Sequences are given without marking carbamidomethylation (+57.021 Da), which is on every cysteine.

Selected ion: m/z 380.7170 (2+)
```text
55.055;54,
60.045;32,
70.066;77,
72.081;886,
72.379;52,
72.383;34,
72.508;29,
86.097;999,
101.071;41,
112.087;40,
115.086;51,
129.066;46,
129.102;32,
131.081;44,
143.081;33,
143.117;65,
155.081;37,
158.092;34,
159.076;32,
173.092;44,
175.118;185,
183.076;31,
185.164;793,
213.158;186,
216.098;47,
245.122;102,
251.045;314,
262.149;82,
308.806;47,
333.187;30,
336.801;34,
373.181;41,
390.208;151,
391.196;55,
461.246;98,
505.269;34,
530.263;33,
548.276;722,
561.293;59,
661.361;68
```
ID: VLSAGASR, 0.99
Chemical formula: C31H57N11O11 | Monoisotopic mass: 759.4239 Da | Cleavages seen: 7 of 7 | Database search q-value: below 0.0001 | Protein match: Saccharopine dehydrogenase (NITMOv2_4412, A0A0K2GJI1) | Position in protein: 113-120
Peaks accounted for:
- 175.12: y1
- 262.15: y2
- 333.19: y3
- 390.21: y4
- 461.25: y5
- 548.28: y6
- 661.36: y7
- 213.16: b2
- 158.09: y1-NH3
- 245.12: y2-NH3
- 373.18: y4-NH3
- 530.26: y6-H2O
- 185.16: a2
- 101.07: int AG-CO
- 129.07: int AG
- 131.08: int SA-CO
- 159.08: int SA
- 216.10: int SAG
- 60.05: imm S
- 72.08: imm V
- 86.10: imm L/I
- 112.09: imm R-NH3

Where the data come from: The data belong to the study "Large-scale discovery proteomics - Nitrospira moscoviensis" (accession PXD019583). The biological source of the sample is Nitrospira moscoviensis. Experimental condition: run type: fraction series; strain: M-1; genome: NZ_CP011801.1; material: cells; medium: NOB mineral salts medium with nitrite; setting: membrane bioreactor, steady state; extract: soluble protein fraction, high pH reversed-phase fractionated; fraction: high pH fraction 8. The digesting enzyme was trypsin. The measurements were made on Q Exactive.